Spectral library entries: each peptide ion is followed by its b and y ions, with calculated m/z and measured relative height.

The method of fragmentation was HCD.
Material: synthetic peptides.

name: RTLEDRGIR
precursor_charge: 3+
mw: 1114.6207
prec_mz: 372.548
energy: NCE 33
mz: [175.119, 186.124, 251.166, 258.156, 288.203, 308.680, 345.224, 371.240, 386.209, 414.720, 429.743, 471.262, 480.267, 500.283, 615.310]
intensity: [45, 2, 99, 25, 11, 100, 58, 34, 14, 15, 21, 19, 71, 41, 30]
ion: ["y(1)+", "b(3)++", "y(4)++", "b(2)+", "y(2)+", "y(5)++", "y(3)+", "b(3)+", "b(6)++", "b(7)++", "y(7)++", "b(8)++", "y(8)++", "b(4)+", "b(5)+"]

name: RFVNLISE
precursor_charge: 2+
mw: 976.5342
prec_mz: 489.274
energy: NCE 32
mz: [148.060, 235.092, 259.148, 304.177, 403.245, 415.748, 517.288, 630.372, 743.456, 830.488]
intensity: [38, 75, 2, 3, 5, 5, 49, 100, 45, 8]
ion: ["y(1)+", "y(2)+", "b(4)++", "b(2)+", "b(3)+", "b(7)++", "b(4)+", "b(5)+", "b(6)+", "b(7)+"]

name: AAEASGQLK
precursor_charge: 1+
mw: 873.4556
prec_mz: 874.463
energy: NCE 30
mz: [143.081, 147.113, 260.197, 272.124, 343.161, 388.255, 430.193, 445.277, 532.309, 603.346, 615.273, 728.357, 732.389]
intensity: [25, 20, 31, 66, 51, 23, 34, 90, 97, 100, 62, 22, 34]
ion: ["b(2)+", "y(1)+", "y(2)+", "b(3)+", "b(4)+", "y(3)+", "b(5)+", "y(4)+", "y(5)+", "y(6)+", "b(7)+", "b(8)+", "y(7)+"]

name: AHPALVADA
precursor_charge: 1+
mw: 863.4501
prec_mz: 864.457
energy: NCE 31
mz: [209.103, 306.156, 377.193, 490.277, 589.346, 656.361, 660.383, 775.410]
intensity: [100, 12, 63, 63, 57, 72, 22, 17]
ion: ["b(2)+", "b(3)+", "b(4)+", "b(5)+", "b(6)+", "y(7)+", "b(7)+", "b(8)+"]

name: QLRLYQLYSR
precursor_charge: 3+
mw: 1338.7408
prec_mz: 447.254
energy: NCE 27
mz: [175.119, 213.111, 262.151, 269.653, 337.703, 398.251, 401.732, 425.214, 511.335, 538.298, 549.806, 606.348, 666.357, 674.398, 802.457, 915.541]
intensity: [10, 4, 25, 4, 4, 2, 6, 100, 6, 81, 21, 15, 21, 29, 15, 2]
ion: ["y(1)+", "y(3)++", "y(2)+", "y(4)++", "b(5)++", "b(3)+", "b(6)++", "y(3)+", "b(4)+", "y(4)+", "y(8)++", "y(9)++", "y(5)+", "b(5)+", "b(6)+", "b(7)+"]

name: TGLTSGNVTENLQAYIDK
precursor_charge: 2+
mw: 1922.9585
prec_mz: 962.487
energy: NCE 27
mz: [147.113, 262.140, 272.160, 373.208, 375.224, 517.262, 538.287, 609.324, 631.305, 730.373, 737.383, 776.386, 826.910, 831.421, 850.467, 960.463, 964.510, 1093.552, 1187.590, 1194.600, 1293.668, 1407.711, 1464.733, 1551.765, 1652.813]
intensity: [9, 21, 14, 13, 21, 4, 28, 22, 7, 20, 18, 8, 9, 5, 9, 5, 20, 26, 7, 100, 32, 20, 29, 42, 17]
ion: ["y(1)+", "y(2)+", "b(3)+", "b(4)+", "y(3)+", "b(6)+", "y(4)+", "y(5)+", "b(7)+", "b(8)+", "y(6)+", "y(14)++", "y(15)++", "b(9)+", "y(7)+", "b(10)+", "y(8)+", "y(9)+", "b(12)+", "y(10)+", "y(11)+", "y(12)+", "y(13)+", "y(14)+", "y(15)+"]

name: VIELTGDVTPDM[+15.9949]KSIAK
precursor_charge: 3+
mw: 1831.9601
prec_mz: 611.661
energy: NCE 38
mz: [147.113, 213.160, 218.150, 331.234, 342.202, 347.202, 418.266, 453.242, 455.286, 503.766, 546.361, 639.324, 689.848, 693.396, 746.390, 808.423, 905.476, 1006.524, 1105.592, 1220.619, 1277.641, 1378.688]
intensity: [29, 97, 37, 9, 40, 5, 29, 35, 2, 14, 19, 12, 7, 21, 2, 10, 100, 40, 9, 5, 12, 5]
ion: ["y(1)+", "b(2)+", "y(2)+", "y(3)+", "b(3)+", "y(6)++", "y(4)+", "y(8)++", "b(4)+", "y(9)++", "y(5)+", "y(12)++", "y(13)++", "y(6)+", "y(14)++", "y(7)+", "y(8)+", "y(9)+", "y(10)+", "y(11)+", "y(12)+", "y(13)+"]

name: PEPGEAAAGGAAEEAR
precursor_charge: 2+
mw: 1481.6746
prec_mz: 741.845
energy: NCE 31
mz: [175.119, 227.103, 246.156, 375.199, 381.177, 504.241, 510.219, 575.278, 581.257, 628.797, 646.315, 652.294, 693.318, 703.337, 723.331, 760.358, 831.396, 902.433, 973.470, 1102.512, 1159.534, 1256.587]
intensity: [3, 22, 9, 4, 3, 2, 3, 5, 3, 100, 4, 3, 1, 15, 1, 41, 40, 28, 21, 5, 10, 31]
ion: ["y(1)+", "b(2)+", "y(2)+", "y(3)+", "b(4)+", "y(4)+", "b(5)+", "y(5)+", "b(6)+", "y(14)++", "y(6)+", "b(7)+", "y(15)++", "y(7)+", "b(8)+", "y(8)+", "y(9)+", "y(10)+", "y(11)+", "y(12)+", "y(13)+", "y(14)+"]

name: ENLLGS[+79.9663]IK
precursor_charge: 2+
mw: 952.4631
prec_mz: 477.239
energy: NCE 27
mz: [147.113, 244.093, 260.197, 299.154, 355.696, 357.177, 427.195, 484.217, 597.301, 710.385, 824.428]
intensity: [27, 65, 18, 5, 11, 31, 8, 100, 96, 47, 8]
ion: ["y(1)+", "b(2)+", "y(2)+", "y(5)++", "y(6)++", "b(3)+", "y(3)+", "y(4)+", "y(5)+", "y(6)+", "y(7)+"]

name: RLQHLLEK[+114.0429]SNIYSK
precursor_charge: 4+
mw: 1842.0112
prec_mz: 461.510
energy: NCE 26
mz: [147.113, 234.145, 268.159, 324.701, 381.243, 397.208, 398.251, 407.235, 445.249, 445.764, 482.944, 510.292, 535.310, 541.777, 566.833, 598.320, 610.349, 624.335, 648.394, 667.370, 711.367, 723.912, 761.478, 890.521, 953.505]
intensity: [17, 35, 21, 30, 7, 100, 10, 5, 10, 17, 7, 49, 47, 7, 6, 16, 7, 20, 11, 13, 11, 7, 6, 5, 4]
ion: ["y(1)+", "y(2)+", "b(4)++", "b(5)++", "b(6)++", "y(3)+", "b(3)+", "b(9)+++", "b(10)+++", "b(7)++", "b(11)+++", "y(4)+", "b(4)+", "y(8)++", "b(8)++", "y(9)++", "b(9)++", "y(5)+", "b(5)+", "b(10)++", "y(6)+", "b(11)++", "b(6)+", "b(7)+", "y(7)+"]

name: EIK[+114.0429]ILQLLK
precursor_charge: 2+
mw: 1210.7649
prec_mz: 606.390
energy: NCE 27
mz: [147.113, 243.134, 260.197, 356.224, 373.281, 476.795, 485.326, 501.340, 541.868, 598.356, 614.424, 711.440, 727.508, 839.499, 952.583, 969.646, 1065.667]
intensity: [43, 10, 30, 13, 30, 2, 95, 42, 19, 7, 93, 5, 100, 4, 6, 57, 8]
ion: ["y(1)+", "b(2)+", "y(2)+", "b(5)++", "y(3)+", "b(7)++", "y(7)++", "y(4)+", "y(8)++", "b(4)+", "y(5)+", "b(5)+", "y(6)+", "b(6)+", "b(7)+", "y(7)+", "b(8)+"]